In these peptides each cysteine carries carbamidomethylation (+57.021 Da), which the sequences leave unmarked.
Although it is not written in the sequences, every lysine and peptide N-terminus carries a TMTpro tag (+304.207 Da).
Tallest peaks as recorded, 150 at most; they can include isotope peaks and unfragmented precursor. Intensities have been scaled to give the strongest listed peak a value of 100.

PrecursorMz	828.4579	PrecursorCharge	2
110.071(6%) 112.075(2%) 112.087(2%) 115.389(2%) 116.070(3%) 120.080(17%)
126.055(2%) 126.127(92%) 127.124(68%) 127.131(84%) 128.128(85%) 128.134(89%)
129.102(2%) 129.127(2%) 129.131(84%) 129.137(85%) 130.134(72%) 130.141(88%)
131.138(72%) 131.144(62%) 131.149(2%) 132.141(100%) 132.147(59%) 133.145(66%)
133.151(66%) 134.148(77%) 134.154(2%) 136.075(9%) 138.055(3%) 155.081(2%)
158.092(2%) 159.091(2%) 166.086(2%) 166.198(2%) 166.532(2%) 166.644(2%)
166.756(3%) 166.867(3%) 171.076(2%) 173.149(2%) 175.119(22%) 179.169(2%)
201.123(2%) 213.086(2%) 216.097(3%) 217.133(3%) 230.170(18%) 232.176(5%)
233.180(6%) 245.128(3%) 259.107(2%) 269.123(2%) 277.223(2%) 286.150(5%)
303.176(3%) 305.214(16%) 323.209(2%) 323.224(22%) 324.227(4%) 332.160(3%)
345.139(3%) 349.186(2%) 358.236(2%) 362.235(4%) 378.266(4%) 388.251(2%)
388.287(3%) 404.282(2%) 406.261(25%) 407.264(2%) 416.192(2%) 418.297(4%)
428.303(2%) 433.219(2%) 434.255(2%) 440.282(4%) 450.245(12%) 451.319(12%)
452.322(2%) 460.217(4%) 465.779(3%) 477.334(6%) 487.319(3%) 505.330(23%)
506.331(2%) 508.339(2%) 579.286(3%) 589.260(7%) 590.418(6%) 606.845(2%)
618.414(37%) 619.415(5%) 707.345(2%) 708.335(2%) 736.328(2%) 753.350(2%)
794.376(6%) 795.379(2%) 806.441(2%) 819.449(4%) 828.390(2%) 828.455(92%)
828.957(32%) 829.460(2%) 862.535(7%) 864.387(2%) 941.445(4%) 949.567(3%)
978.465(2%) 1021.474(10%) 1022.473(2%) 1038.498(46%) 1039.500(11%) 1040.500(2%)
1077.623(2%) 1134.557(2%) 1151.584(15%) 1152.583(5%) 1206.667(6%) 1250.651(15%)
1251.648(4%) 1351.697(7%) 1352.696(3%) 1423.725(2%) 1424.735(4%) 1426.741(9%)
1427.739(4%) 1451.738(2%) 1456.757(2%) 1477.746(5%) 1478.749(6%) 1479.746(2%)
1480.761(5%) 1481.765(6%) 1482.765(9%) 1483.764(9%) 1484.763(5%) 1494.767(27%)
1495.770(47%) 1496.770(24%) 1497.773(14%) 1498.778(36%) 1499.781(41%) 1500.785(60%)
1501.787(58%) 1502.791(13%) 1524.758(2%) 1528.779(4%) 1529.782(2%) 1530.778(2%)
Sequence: TVLPFSQEFQR
Probability correct: 0.99
PTMs: only the fixed ones
Elemental formula: C70[13C]7H119N17[15N]2O21
Error: +0.5 ppm
Intensity explained: 75%
Bonds covered: 10 of 10
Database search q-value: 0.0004
Assignments: 175.12 -> y1 | 303.18 -> y2 | 450.25 -> y3 | 579.29 -> y4 | 707.35 -> y5 | 794.38 -> y6 | 941.45 -> y7 | 1038.50 -> y8 | 1151.58 -> y9 | 1250.65 -> y10 | 406.26 -> b1 | 505.33 -> b2 | 618.41 -> b3 | 862.54 -> b5 | 949.57 -> b6 | 1077.62 -> b7 | 1206.67 -> b8 | 158.09 -> y1-NH3 | 286.15 -> y2-NH3 | 433.22 -> y3-NH3 | 1021.47 -> y8-NH3 | 1134.56 -> y9-NH3 | 487.32 -> b2-H2O | 378.27 -> a1 | 477.33 -> a2 | 590.42 -> a3 | 819.45 -> precursor-H2O++ | 828.46 -> precursor++ | 332.16 -> internal PFS | 345.14 -> internal SQE | 460.22 -> internal PFSQ | 589.26 -> internal PFSQE | 736.33 -> internal PFSQEF | 112.09 -> imm(R-NH3) | 120.08 -> imm(F) | 305.21 -> tag ion | 126.13 -> reporter ion | 127.12 -> reporter ion | 127.13 -> reporter ion | 128.13 -> reporter ion | 128.13 -> reporter ion | 129.13 -> reporter ion | 129.13 -> reporter ion | 129.14 -> reporter ion | 130.13 -> reporter ion | 130.14 -> reporter ion | 131.14 -> reporter ion | 131.14 -> reporter ion | 131.15 -> reporter ion | 132.14 -> reporter ion | 132.15 -> reporter ion | 133.15 -> reporter ion | 133.15 -> reporter ion | 134.15 -> reporter ion | 134.15 -> reporter ion | 407.26 -> b1 iso1 | 506.33 -> b2 iso1 | 619.42 -> b3 iso1 | 795.38 -> y6 iso1 | 828.96 -> precursor++ iso1 | 829.46 -> precursor++ iso2 | 1022.47 -> y8-NH3 iso1 | 1039.50 -> y8 iso1 | 1040.50 -> y8 iso2 | 1152.58 -> y9 iso1 | 1251.65 -> y10 iso1

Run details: The origin of the sample is Homo sapiens. Proteins were proteolysed with trypsin. Instrument: Orbitrap Exploris 480 (fragmentation by HCD).